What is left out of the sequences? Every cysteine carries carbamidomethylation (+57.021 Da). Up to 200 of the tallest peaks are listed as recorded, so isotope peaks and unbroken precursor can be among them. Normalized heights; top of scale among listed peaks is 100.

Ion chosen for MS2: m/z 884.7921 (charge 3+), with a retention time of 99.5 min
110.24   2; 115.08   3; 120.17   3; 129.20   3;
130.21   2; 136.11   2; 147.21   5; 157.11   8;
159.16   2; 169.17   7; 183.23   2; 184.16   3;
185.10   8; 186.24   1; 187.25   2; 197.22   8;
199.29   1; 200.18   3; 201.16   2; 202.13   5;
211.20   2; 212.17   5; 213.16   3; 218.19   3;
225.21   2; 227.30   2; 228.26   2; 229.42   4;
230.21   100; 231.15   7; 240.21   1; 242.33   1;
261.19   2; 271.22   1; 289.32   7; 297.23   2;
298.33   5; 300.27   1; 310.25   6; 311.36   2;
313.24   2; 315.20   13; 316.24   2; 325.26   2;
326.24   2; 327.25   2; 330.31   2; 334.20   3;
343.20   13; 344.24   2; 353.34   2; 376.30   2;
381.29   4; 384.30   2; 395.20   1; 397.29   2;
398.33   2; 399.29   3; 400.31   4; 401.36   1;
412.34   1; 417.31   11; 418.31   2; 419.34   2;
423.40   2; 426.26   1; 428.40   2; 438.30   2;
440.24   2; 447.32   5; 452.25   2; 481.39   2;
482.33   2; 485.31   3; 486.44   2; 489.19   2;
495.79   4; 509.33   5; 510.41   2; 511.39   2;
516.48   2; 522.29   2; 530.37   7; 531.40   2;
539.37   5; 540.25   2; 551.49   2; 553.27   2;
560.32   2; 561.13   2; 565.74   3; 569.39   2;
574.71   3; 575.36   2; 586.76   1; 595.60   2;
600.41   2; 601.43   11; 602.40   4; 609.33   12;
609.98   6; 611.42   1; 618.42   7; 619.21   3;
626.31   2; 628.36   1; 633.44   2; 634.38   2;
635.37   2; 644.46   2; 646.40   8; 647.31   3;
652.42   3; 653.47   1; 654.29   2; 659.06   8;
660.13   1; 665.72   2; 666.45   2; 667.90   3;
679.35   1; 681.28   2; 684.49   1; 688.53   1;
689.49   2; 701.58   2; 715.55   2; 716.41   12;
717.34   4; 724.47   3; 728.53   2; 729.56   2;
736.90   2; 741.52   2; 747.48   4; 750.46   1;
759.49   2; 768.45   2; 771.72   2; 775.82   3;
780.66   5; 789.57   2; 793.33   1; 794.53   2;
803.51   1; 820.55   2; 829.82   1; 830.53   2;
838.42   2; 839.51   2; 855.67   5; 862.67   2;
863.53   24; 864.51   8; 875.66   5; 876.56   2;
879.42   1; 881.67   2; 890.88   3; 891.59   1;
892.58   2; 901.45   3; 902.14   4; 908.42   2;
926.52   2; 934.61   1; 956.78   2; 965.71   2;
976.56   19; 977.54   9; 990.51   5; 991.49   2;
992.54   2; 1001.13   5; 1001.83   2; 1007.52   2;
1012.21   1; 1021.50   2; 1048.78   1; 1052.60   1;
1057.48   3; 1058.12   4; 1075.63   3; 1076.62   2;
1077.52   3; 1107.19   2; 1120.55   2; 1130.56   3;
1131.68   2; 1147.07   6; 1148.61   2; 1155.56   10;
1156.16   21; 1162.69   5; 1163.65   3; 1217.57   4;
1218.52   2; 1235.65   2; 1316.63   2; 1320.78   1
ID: N(deam)NIPVIAQHTGADSASVIFDAIQAAK
Probability correct: 60%
Close rivals: NN(deam)IPVIAQHTGADSASVIFDAIQAAK (confidence 40%)
Localization is not certain.
Assignments (best match): F immonium = 120.17, y1-H2O = 129.20, y1 = 147.21, a2 = 202.13, b2-H2O = 212.17, y2 = 218.19, b2 = 230.21, y3 = 289.32, a3 = 315.20, b3 = 343.20, y4-H2O = 399.29, y4-NH3 = 400.31, y4-NH3 13C = 401.36, y4 = 417.31, y4 13C = 418.31, b4 = 440.24, b5-NH3 = 522.29, y5 = 530.37, y5 13C = 531.40, b5 = 539.37, b5 13C = 540.25, y6 = 601.43, y6 13C = 602.40, b12++ = 609.33, b6 = 652.42, b6 13C = 653.47, y7 = 716.41, y7 13C = 717.34, y8 = 863.53, y8 13C = 864.51, y9 = 976.56, y9 13C = 977.54, y20++ = 1001.13, y10 = 1075.63, y10 13C = 1076.62, y23++ = 1155.56, y11 = 1162.69, y11 13C = 1163.65

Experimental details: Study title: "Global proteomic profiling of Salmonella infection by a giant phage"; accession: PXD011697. The sample: organism: Salmonella enterica serovar Typhimurium; material: cells; medium: M9CA medium with glucose. Cleaved with trypsin. Note that the instrument was Orbitrap Fusion Lumos. Fragment masses are of low resolution, good to about 0.5 m/z.